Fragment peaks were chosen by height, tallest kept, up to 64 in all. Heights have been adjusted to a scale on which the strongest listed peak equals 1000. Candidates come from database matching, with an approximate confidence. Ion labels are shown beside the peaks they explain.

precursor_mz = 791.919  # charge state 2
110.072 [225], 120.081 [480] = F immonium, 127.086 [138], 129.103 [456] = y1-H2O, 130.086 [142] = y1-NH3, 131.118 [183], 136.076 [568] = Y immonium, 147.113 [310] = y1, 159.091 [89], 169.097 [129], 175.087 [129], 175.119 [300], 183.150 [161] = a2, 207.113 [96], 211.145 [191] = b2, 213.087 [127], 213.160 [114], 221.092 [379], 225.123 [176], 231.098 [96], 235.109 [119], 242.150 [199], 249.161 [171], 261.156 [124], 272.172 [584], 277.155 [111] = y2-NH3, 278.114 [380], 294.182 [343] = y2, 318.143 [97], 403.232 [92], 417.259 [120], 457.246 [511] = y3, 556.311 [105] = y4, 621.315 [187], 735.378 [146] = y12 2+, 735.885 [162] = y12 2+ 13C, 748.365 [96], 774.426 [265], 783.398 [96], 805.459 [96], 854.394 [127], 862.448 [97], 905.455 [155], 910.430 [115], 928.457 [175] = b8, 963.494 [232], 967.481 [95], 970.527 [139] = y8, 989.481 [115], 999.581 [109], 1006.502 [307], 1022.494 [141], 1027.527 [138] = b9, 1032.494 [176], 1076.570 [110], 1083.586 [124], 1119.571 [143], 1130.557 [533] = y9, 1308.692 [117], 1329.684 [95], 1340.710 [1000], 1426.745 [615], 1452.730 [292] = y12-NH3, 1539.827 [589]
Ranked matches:
  LPAK(carb)C(cam)SEVVVYFK [possible]
  (carb)-LPAKC(cam)SEVVVYFK [unlikely]
Localization is not certain.
Observed mass: 1581.823 Da

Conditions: organism=Enterobacter cloacae. Sample details: strain: ATCC 23355; material: cell lysate; extract: streptavidin enrichment of click-labelled proteins. enzyme=trypsin. Measured on Q Exactive Plus. The peak lists were processed by MaxQuant, which moves fragments of known charge to their 1+ m/z.